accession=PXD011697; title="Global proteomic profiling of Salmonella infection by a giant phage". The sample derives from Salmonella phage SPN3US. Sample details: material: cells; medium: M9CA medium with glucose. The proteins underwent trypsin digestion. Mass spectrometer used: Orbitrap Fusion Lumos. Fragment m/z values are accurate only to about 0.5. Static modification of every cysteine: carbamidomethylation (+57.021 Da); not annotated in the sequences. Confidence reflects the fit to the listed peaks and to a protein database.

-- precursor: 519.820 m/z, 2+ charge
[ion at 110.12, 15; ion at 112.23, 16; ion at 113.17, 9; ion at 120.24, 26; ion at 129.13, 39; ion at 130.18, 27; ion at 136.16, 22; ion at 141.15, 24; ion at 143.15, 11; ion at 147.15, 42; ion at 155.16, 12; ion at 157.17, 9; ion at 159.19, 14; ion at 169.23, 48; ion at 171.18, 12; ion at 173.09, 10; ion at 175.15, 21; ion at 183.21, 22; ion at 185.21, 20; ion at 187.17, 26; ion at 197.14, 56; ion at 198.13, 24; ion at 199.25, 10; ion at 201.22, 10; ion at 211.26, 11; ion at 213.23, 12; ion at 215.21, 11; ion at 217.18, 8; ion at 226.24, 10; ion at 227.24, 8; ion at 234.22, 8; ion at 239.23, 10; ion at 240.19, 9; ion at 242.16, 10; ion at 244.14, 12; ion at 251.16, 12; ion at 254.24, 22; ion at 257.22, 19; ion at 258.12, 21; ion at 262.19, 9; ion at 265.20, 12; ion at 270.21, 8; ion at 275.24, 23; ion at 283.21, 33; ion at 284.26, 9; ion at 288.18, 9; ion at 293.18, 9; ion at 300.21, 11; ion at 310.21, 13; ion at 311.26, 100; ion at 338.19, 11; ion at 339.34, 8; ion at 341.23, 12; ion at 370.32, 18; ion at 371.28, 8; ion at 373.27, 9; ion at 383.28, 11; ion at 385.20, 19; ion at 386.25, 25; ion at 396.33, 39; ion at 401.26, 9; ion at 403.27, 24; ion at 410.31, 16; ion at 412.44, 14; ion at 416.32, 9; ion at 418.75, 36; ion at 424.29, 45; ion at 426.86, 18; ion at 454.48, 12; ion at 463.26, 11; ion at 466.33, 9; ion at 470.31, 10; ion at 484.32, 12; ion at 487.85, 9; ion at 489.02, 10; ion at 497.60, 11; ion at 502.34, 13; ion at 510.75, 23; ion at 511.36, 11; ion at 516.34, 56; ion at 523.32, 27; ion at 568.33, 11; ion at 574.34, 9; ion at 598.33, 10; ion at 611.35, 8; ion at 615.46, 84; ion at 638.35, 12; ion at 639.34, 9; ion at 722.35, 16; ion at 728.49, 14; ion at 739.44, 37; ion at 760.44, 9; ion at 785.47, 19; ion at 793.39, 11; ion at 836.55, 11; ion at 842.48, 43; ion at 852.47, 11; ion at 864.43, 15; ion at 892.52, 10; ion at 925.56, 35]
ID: no peptide assigned
Measured neutral mass: 1037.625 Da